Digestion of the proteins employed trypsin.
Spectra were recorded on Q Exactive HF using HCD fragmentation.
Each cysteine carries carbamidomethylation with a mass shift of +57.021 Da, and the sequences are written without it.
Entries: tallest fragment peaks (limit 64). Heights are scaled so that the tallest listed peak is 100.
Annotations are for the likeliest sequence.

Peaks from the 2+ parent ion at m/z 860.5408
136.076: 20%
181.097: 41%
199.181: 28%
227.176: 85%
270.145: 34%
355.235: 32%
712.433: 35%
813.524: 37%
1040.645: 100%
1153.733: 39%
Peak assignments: 813.524 y8; 1040.645 y11 +GGL; 1153.733 y12 +L; 227.176 b2 +LL; 199.181 a2; 270.145 internal APT
Top candidate: LLAPTALGGLVGVLLANK
Probability: 60%